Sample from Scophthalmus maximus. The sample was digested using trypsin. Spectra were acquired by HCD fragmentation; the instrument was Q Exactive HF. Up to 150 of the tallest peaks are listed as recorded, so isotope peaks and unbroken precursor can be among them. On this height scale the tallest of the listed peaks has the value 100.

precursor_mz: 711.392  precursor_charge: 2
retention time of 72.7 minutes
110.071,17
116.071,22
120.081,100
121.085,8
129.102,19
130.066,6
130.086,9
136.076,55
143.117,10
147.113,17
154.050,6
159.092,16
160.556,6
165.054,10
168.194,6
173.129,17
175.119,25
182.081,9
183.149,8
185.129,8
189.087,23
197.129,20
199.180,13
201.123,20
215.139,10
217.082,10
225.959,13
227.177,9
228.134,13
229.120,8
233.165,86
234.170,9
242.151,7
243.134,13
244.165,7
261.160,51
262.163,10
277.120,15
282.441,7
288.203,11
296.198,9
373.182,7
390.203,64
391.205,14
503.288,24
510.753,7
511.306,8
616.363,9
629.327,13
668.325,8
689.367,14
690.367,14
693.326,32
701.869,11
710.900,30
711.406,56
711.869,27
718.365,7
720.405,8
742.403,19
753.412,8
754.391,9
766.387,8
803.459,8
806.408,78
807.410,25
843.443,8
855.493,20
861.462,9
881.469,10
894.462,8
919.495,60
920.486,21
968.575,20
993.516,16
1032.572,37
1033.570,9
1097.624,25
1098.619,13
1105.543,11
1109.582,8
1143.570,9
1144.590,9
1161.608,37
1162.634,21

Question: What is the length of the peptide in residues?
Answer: Its length is 11 residues.

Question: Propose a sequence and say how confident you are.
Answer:
1) LFELILM(ox)EEIR, probability 0.99

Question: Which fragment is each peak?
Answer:
175.119: y1
288.203: y2
693.326: y5
806.408: y6
919.495: y7
1032.572: y8
1161.608: y9
261.160: b2
390.203: b3
503.288: b4
616.363: b5
629.327: y5-CH4SO
855.493: y7-CH4SO
968.575: y8-CH4SO
1097.624: y9-CH4SO
1144.590: y9-NH3
233.165: a2
199.180: int LI-CO
215.139: int EL-CO
227.177: int LI
243.134: int EL
277.120: int FE
120.081: immonium F
121.085: immonium F isotope
234.170: a2 isotope
262.163: b2 isotope
391.205: b3 isotope
807.410: y6 isotope
1033.570: y8 isotope
1098.619: y9-CH4SO isotope

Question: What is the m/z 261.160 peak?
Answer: The peak at m/z 261.160 is assigned to b2, which represents the first 2 residues (LF), charge 1+.

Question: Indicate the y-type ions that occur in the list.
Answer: y1, y2, y5, y6, y7, y8 and y9.

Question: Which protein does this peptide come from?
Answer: Non-specific serine/threonine protein kinase (F2P81_017511, A0A6A4SFX8), residues 1835 to 1845; number of other genes with the same peptide: 3.